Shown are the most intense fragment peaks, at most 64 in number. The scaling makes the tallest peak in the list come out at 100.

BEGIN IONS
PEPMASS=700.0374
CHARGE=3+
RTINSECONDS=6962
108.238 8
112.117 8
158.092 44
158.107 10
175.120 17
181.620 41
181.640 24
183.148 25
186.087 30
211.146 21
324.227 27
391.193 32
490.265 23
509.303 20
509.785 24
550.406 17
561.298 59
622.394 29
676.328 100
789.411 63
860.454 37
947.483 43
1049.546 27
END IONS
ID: NAPILILDEATSALDAVSER
P(correct): 99%
PTMs: none | Chemical formula: C90H152N24O33 | Calculated mass: 2097.0954 Da | Order taken from the database: N1-A2, P3-L5, L7-T11, S18-E19
Peak assignments:
- a2, 158.092
- y1, 175.120
- int(PI-CO), 183.148
- b2, 186.087
- int(PI), 211.146
- int(PIL), 324.227
- y3, 391.193
- y4, 490.265
- b5, 509.303
- y5, 561.298
- b6, 622.394
- y6, 676.328
- y7, 789.411
- y8, 860.454
- y9, 947.483

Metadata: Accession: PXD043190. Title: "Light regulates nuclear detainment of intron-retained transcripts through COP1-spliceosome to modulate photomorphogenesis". This one is from Arabidopsis thaliana. The study asks how light and the E3 ligase COP1 control intron retention and nuclear detainment of intron-retained transcripts through the spliceosome during Arabidopsis seedling photomorphogenesis. For this proteomics part, tagged dominant cop1-6 suppressor proteins (DCS1–DCS6) were immunoprecipitated from overexpression lines, and co-purified proteins were identified to define the DCS interactomes and their links to the spliceosome. Experimental condition: genotype: DCS2 overexpression (YFP tag); treatment: immunoprecipitation bait DCS2 (YFP tag). Proteolytic enzyme: trypsin. How were the spectra acquired? On Orbitrap Fusion, using HCD.